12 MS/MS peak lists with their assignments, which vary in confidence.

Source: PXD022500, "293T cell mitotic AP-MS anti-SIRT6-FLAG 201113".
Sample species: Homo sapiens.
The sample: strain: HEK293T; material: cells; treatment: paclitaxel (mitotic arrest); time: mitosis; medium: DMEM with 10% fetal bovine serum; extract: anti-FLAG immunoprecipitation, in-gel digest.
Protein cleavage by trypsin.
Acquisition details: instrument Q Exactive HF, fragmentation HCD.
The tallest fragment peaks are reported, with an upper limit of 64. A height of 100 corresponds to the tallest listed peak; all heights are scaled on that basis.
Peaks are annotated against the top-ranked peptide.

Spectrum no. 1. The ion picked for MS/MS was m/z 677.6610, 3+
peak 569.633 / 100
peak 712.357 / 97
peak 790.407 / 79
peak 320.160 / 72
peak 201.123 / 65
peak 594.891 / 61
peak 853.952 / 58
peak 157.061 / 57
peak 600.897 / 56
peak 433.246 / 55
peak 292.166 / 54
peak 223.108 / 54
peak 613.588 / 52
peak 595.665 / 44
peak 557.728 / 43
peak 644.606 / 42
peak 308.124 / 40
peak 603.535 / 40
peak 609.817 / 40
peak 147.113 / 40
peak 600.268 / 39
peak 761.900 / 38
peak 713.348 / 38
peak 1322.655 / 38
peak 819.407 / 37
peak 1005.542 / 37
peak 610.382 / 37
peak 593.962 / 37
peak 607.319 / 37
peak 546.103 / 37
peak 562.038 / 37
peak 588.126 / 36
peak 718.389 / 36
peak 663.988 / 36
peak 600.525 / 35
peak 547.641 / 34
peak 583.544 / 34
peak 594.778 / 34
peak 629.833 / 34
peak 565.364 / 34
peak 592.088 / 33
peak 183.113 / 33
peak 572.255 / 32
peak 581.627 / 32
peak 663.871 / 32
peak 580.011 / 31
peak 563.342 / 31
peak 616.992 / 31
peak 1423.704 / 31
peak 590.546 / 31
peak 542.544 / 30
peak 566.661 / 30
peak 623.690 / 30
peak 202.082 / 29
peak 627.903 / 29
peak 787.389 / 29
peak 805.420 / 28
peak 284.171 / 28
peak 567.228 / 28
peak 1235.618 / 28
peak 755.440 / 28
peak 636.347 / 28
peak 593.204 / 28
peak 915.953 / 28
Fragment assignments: no assignments
Putative peptide: no peptide assigned

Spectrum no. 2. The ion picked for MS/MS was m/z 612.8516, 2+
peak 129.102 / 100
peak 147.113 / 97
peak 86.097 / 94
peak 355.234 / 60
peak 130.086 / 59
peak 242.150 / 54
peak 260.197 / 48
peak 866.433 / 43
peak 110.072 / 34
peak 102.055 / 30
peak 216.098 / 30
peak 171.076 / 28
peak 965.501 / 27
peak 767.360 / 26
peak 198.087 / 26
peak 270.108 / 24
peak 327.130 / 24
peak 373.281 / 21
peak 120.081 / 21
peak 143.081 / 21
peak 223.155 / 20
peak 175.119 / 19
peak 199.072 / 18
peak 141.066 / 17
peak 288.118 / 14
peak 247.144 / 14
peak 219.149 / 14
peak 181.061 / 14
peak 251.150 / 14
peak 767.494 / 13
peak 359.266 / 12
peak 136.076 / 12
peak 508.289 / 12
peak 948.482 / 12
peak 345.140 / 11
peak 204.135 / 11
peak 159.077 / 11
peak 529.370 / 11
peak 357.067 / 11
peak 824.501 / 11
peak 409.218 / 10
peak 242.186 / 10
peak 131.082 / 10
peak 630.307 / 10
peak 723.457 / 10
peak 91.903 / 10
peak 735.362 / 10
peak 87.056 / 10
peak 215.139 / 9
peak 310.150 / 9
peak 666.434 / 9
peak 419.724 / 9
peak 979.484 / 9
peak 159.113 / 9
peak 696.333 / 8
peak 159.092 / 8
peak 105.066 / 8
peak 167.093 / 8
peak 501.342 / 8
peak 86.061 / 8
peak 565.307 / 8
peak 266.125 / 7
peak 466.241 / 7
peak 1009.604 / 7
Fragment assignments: 86.097 is imm. L/I, 87.056 is a1, 102.055 is imm. E, 110.072 is imm. H, 129.102 is y1-H2O, 130.086 is y1-NH3, 147.113 is y1, 198.087 is b2-H2O, 215.139 is internal-IT, 216.098 is b2, 242.186 is y2-H2O, 260.197 is y2, 310.150 is internal-THA, 327.130 is b3-H2O, 345.140 is b3, 359.266 is y3, 409.218 is internal-THAV, 529.370 is y5, 666.434 is y6, 696.333 is b6, 767.360 is b7, 866.433 is b8, 965.501 is b9, 1009.604 is y9
Putative peptide: [+57.0215]-GTEITHAVVIK
Reliability: 50%
Not ruled out: GTEITH[+57.0215]AVVIK (15%); another sequence or form (35%)

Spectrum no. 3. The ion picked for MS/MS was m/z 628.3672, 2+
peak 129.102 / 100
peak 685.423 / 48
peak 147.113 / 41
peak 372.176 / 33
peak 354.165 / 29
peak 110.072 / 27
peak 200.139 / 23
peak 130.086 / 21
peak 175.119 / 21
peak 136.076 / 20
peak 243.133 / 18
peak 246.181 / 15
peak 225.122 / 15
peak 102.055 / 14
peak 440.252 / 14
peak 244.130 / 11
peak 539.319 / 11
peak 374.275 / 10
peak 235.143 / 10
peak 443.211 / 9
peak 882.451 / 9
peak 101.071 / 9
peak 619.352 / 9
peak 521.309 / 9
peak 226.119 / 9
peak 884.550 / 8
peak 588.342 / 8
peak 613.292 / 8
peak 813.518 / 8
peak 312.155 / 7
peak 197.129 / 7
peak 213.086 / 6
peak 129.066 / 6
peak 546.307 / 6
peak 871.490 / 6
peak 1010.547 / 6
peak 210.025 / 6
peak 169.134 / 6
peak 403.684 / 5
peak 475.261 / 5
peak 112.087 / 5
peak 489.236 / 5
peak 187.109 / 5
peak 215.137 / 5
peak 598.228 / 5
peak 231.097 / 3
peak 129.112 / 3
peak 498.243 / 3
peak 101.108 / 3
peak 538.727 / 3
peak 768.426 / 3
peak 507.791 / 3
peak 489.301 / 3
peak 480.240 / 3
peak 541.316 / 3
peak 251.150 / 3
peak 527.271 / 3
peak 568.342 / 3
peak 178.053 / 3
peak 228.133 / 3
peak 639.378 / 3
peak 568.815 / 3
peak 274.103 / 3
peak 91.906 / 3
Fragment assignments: 101.108 is imm. K, 102.055 is imm. E, 129.102 is y1-H2O, 130.086 is y1-NH3, 147.113 is y1, 169.134 is internal-PV-CO, 197.129 is internal-PV, 200.139 is internal-AK, 213.086 is internal-TE-H2O, 215.137 is a2, 225.122 is b2-H2O, 231.097 is internal-TE, 243.133 is b2, 244.130 is internal-DK, 246.181 is y2, 312.155 is internal-PVD, 354.165 is b3-H2O, 372.176 is b3, 374.275 is y3, 440.252 is internal-KPVD, 443.211 is b4, 489.301 is y4, 539.319 is internal-PVDKV, 546.307 is b10-H2O²⁺, 619.352 is prec-H2O²⁺, 685.423 is y6, 813.518 is y7, 882.451 is b8, 884.550 is y8, 1010.547 is b9
Putative peptide: [+27.9949]-LTEAKPVDKVK
Reliability: 90%
Mods: formylation on the N-terminus | Bonds covered: 8 of 10 | From protein: Large ribosomal subunit protein bL12m (MRPL12, P52815) | Protein's organism: Homo sapiens | Order taken from the database: L1-T2, P6-V7

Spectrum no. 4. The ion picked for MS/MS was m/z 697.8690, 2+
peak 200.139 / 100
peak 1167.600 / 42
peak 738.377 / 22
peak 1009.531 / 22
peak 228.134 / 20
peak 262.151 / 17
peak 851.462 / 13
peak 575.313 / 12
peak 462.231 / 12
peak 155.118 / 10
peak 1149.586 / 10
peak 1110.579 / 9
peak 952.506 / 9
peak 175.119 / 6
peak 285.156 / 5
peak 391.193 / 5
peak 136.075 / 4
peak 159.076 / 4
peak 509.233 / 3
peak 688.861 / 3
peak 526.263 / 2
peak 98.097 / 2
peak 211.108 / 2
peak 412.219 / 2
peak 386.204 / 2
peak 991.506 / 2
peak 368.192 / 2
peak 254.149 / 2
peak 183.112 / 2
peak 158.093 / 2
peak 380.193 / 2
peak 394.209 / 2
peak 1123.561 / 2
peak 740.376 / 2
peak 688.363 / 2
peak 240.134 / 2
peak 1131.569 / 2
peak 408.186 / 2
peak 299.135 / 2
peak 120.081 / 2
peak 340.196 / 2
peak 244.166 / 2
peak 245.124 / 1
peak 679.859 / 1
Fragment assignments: 136.075 is imm. Y, 158.093 is y1-NH3, 159.076 is internal-GT, 175.119 is y1, 200.139 is a2, 228.134 is b2, 245.124 is y2-NH3, 262.151 is y2, 285.156 is b3, 368.192 is b4-H2O, 386.204 is b4, 391.193 is y3, 462.231 is y4, 526.263 is b6-H2O, 575.313 is y5, 688.861 is prec-H2O²⁺, 738.377 is y6, 851.462 is y7, 952.506 is y8, 1009.531 is y9, 1110.579 is y10, 1149.586 is y11-H2O, 1167.600 is y11
Putative peptide: [+57.0215]-GLGTGTLYIAESR
Reliability: 50%
Not ruled out: another sequence or form (50%)

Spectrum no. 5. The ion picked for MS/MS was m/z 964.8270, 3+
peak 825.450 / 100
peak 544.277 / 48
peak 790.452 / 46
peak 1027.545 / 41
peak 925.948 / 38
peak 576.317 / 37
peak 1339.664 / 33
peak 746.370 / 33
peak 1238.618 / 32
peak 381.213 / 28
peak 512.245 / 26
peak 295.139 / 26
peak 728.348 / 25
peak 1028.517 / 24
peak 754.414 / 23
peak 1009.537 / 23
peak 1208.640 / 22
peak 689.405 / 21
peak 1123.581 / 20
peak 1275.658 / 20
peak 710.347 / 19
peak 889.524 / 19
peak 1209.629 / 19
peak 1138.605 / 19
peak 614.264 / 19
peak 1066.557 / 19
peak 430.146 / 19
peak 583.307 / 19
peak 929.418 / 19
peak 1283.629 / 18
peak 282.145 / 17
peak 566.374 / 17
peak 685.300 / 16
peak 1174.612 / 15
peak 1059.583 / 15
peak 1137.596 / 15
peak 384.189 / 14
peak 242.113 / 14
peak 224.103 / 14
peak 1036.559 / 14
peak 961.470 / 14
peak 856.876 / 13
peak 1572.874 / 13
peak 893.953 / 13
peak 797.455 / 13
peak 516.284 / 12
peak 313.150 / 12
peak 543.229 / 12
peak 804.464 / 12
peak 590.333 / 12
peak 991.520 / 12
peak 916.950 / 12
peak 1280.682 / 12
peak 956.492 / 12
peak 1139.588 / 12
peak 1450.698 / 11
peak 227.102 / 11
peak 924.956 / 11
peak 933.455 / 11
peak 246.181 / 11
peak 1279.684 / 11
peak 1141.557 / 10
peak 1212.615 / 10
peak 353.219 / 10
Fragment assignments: 224.103 is internal-PGS-H2O, 242.113 is internal-PGS, 246.181 is y2, 282.145 is b3-H2O, 313.150 is internal-APGS, 381.213 is internal-PPSV, 384.189 is internal-PGSAA, 512.245 is internal-PGSAAQ, 544.277 is internal-PPSVY, 576.317 is y5, 583.307 is b6, 689.405 is y6, 728.348 is b7-H2O, 746.370 is b7, 790.452 is y7, 889.524 is y8, 924.956 is y18-NH3²⁺, 933.455 is y18²⁺, 956.492 is b9, 1009.537 is b10-H2O, 1027.545 is b10, 1139.588 is y10, 1339.664 is b14
Putative peptide: TTPPSVYPLAPGSAAQTNSM[+31.9898]VTLGC[+57.0215]LVK
Reliability: 40%
Not ruled out: another sequence or form (60%)

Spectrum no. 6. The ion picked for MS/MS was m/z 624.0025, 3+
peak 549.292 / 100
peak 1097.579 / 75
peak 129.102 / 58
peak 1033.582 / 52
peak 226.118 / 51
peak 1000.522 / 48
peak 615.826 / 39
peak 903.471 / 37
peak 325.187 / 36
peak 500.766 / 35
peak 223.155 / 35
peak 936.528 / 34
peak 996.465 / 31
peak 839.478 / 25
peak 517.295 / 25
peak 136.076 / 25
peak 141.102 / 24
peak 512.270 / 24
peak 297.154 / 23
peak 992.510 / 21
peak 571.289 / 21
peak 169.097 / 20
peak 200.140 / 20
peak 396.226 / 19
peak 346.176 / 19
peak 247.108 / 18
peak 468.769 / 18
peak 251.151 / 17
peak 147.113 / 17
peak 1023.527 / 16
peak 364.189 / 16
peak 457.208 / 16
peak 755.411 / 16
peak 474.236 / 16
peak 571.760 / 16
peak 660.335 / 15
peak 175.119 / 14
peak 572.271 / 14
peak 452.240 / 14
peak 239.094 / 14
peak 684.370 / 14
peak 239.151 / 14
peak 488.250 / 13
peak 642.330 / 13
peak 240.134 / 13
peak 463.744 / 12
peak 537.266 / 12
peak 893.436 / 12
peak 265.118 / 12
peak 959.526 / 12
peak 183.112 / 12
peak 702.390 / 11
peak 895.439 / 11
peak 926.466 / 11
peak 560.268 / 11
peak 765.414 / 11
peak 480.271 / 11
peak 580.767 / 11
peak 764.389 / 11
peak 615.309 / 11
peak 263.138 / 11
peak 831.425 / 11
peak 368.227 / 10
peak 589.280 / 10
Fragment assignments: 129.102 is y1-H2O, 136.076 is imm. Y, 141.102 is a2, 147.113 is y1, 169.097 is b2, 200.140 is y2-H2O, 297.154 is b3, 325.187 is internal-PQV, 364.189 is internal-VYT, 396.226 is b4, 452.240 is y7²⁺, 500.766 is y8²⁺, 549.292 is y9²⁺, 589.280 is y5-NH3, 642.330 is b6-H2O, 660.335 is b6, 702.390 is internal-PQVYTI, 755.411 is b7-H2O, 903.471 is y7, 1000.522 is y8, 1097.579 is y9
Putative peptide: APQVYTIPPPK[+72.0211]EQMAK
Reliability: 70%
Not ruled out: another sequence or form (30%)

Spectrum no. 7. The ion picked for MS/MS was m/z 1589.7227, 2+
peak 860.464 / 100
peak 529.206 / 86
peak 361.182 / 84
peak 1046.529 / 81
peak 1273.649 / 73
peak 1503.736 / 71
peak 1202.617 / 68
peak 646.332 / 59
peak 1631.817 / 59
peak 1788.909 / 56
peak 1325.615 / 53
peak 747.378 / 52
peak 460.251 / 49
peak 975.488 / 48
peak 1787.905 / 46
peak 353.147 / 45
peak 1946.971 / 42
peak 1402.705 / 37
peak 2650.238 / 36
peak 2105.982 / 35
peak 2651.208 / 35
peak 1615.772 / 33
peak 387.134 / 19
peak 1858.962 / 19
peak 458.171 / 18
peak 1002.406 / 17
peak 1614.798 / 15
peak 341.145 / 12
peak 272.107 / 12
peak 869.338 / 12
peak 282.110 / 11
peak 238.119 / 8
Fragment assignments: no assignments
Putative peptide: unidentified

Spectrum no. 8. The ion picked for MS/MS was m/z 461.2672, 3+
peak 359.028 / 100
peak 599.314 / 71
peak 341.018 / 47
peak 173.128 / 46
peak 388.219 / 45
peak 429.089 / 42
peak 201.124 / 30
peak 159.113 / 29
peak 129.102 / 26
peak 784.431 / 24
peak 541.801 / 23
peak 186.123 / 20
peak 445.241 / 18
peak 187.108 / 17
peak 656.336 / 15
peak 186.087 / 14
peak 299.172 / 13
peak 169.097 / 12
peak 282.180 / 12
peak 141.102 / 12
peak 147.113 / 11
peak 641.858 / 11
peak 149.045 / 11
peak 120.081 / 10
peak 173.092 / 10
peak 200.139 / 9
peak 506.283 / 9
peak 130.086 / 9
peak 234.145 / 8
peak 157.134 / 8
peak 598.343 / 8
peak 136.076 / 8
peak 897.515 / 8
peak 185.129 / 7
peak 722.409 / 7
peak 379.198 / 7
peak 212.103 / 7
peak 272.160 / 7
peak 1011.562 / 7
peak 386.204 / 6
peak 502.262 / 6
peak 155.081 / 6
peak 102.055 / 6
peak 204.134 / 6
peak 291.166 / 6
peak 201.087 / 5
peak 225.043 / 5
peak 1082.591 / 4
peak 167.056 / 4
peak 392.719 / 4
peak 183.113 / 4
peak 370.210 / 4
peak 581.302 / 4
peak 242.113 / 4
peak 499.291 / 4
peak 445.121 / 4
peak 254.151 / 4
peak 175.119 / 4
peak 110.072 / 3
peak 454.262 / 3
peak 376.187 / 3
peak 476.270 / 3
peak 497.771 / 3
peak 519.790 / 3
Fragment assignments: 129.102 is y1-H2O, 130.086 is y1-NH3, 147.113 is y1, 159.113 is a2, 169.097 is b2-H2O, 187.108 is b2, 234.145 is y2, 242.113 is internal-PGS, 254.151 is internal-SLA-H2O, 272.160 is internal-SLA, 282.180 is b3-H2O, 291.166 is y3, 299.172 is internal-LAN, 370.210 is y4-H2O, 386.204 is internal-SLAN, 388.219 is y4, 392.719 is y7²⁺, 497.771 is y9-NH3²⁺, 502.262 is y5, 506.283 is y9²⁺, 541.801 is y10²⁺, 581.302 is y6-H2O, 598.343 is y11²⁺, 599.314 is y6, 641.858 is y12²⁺, 784.431 is y7, 897.515 is y8, 1011.562 is y9, 1082.591 is y10
Putative peptide: VSLANLK[+57.0215]PNPGSK
Reliability: 75%
Not ruled out: another sequence or form (25%)

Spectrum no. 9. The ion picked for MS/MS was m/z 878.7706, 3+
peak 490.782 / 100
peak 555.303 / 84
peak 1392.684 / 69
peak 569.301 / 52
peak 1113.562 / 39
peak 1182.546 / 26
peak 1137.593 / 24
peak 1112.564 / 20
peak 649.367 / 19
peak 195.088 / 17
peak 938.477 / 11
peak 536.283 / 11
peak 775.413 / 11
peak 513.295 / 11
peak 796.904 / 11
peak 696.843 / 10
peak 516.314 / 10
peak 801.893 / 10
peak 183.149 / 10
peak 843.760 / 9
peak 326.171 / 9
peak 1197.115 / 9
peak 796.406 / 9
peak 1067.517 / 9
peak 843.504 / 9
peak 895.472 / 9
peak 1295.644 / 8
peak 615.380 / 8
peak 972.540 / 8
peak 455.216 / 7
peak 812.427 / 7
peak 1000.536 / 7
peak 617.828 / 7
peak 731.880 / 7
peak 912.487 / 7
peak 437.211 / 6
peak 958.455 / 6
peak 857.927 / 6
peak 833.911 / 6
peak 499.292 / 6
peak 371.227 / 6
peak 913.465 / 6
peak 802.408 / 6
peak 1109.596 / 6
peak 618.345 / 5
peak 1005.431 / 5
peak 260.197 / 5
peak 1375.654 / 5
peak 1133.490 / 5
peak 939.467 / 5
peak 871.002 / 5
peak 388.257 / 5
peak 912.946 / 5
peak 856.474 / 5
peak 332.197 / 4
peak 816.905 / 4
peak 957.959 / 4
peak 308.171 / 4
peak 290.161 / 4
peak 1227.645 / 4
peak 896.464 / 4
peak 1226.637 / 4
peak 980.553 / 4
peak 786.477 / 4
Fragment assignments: no assignments
Putative peptide: no reliable match

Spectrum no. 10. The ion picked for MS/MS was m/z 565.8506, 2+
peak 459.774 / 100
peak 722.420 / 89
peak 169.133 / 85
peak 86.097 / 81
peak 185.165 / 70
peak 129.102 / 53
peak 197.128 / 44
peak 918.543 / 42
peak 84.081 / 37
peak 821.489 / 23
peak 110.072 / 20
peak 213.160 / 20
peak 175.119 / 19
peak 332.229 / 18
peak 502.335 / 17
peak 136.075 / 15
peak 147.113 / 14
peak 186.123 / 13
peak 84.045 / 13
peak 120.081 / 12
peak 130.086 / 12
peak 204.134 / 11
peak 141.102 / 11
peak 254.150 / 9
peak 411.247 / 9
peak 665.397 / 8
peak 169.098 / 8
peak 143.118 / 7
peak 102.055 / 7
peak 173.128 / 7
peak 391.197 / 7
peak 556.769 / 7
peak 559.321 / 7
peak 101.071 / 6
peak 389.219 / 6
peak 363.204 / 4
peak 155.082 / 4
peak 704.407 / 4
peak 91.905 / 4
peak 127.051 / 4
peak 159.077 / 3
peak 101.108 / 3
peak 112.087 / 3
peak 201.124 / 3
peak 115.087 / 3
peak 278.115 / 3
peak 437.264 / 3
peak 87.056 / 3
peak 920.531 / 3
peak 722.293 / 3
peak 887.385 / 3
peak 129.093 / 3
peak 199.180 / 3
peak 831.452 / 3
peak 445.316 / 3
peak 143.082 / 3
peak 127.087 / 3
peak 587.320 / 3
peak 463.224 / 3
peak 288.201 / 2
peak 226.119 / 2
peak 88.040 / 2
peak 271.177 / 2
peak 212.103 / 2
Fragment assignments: 84.081 is imm. K-NH3, 86.097 is imm. L/I, 101.108 is imm. K, 129.102 is y1-H2O, 130.086 is y1-NH3, 136.075 is imm. Y, 147.113 is y1, 169.133 is internal-VP-CO, 185.165 is a2, 197.128 is internal-VP, 213.160 is b2, 254.150 is internal-PVG, 278.115 is internal-GYG, 332.229 is y2, 391.197 is internal-GYGI, 411.247 is y7²⁺, 445.316 is y3, 459.774 is y8²⁺, 502.335 is y4, 587.320 is internal-PVGYGI, 665.397 is y5, 722.420 is y6, 821.489 is y7, 918.543 is y8
Putative peptide: LVPVGYGIK[+57.0215]K
Reliability: 75%
Not ruled out: another sequence or form (25%)

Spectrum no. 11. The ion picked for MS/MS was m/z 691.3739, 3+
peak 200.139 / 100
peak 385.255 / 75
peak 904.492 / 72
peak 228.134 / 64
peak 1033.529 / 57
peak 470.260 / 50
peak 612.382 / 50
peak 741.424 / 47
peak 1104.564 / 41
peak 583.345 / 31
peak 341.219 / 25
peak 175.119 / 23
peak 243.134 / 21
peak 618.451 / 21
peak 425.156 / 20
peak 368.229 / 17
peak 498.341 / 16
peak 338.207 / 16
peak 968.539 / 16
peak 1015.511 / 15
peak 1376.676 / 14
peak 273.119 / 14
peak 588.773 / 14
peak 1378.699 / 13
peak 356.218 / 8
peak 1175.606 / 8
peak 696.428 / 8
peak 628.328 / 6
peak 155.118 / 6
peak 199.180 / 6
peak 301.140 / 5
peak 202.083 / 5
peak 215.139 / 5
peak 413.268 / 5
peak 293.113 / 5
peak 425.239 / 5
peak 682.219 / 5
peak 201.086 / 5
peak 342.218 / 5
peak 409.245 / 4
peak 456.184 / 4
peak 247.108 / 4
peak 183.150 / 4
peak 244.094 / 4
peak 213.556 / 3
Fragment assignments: 175.119 is y1, 200.139 is a2, 201.086 is internal-AE, 202.083 is internal-SN, 215.139 is internal-IE-CO, 228.134 is b2, 243.134 is internal-IE, 244.094 is internal-EN, 273.119 is internal-SNA, 293.113 is internal-EY, 338.207 is internal-LIE-H2O, 341.219 is b3, 356.218 is internal-LIE, 368.229 is y3-NH3, 385.255 is y3, 470.260 is b4, 498.341 is y4, 583.345 is b5, 612.382 is y5, 696.428 is b6, 741.424 is y6, 904.492 is y7, 968.539 is b9, 1015.511 is y8-H2O, 1033.529 is y8, 1104.564 is y9, 1175.606 is y10, 1376.676 is y12
Putative peptide: [+57.0215]-GLIEIISNAAEYENIPIR
Reliability: 70%
Not ruled out: another sequence or form (30%)

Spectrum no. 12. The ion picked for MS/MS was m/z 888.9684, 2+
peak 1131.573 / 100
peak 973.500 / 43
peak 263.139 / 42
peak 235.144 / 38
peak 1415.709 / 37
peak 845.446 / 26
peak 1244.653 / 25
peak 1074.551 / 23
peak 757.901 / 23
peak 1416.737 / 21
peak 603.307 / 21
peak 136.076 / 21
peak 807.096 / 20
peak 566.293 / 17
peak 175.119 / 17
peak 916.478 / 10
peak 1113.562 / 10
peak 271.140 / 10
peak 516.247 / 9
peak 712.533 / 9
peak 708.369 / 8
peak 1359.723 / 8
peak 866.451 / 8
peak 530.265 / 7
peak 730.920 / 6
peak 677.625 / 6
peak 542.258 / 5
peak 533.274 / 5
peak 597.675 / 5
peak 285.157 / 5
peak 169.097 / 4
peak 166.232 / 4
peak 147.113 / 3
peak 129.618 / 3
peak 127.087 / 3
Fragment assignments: 136.076 is imm. Y, 175.119 is y1, 235.144 is a2, 263.139 is b2, 271.140 is internal-VGN, 285.157 is internal-GNL, 516.247 is b5-NH3, 533.274 is b5, 566.293 is y11²⁺, 603.307 is y5, 708.369 is y14²⁺, 757.901 is y15²⁺, 845.446 is y7, 916.478 is y8, 973.500 is y9, 1074.551 is y10, 1113.562 is y11-H2O, 1131.573 is y11, 1244.653 is y12, 1415.709 is y14
Putative peptide: VYVGNLGTGAGK[+57.0215]GELER
Reliability: 65%
Not ruled out: another sequence or form (35%)